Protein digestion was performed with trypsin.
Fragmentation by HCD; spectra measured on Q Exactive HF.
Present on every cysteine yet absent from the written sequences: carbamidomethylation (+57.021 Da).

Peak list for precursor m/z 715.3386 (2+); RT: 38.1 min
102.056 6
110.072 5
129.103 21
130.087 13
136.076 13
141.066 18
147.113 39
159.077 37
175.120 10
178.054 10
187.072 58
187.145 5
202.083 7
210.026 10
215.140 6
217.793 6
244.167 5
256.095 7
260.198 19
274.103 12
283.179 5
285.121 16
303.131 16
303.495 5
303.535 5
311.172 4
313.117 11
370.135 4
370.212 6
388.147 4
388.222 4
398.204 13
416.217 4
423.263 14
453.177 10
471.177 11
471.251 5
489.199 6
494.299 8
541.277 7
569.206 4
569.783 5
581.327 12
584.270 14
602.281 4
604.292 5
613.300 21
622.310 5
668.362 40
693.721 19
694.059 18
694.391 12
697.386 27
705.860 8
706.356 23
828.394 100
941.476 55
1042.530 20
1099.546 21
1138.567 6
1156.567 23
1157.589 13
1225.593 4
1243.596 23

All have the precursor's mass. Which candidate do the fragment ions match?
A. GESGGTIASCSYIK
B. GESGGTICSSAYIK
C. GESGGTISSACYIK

The answer is B, GESGGTICSSAYIK. Counting the matched b and y ions gives 16 for A, 19 for B and 16 for C.

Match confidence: 0.99
Fragment annotation:
ion	m/z
E immonium	102.056
y1-H2O	129.103
y1-NH3	130.087
Y immonium	136.076
y1	147.113
a2	159.077
b2	187.072
int(TI-CO)	187.145
int(SGG)	202.083
int(TI)	215.140
b3-H2O	256.095
y2	260.198
b3	274.103
int(SGGT)	303.131
b4-H2O	313.117
b5-H2O	370.135
b5	388.147
y3	423.263
b6-H2O	471.177
y8++	471.251
b6	489.199
y4	494.299
y10-H2O++	541.277
y11-H2O++	569.783
y5	581.327
b7-H2O	584.270
b7	602.281
y12-H2O++	613.300
y12++	622.310
y6	668.362
y7	828.394
y8	941.476
y9	1042.530
y10	1099.546
y11-H2O	1138.567
y11	1156.567
y12-H2O	1225.593
y12	1243.596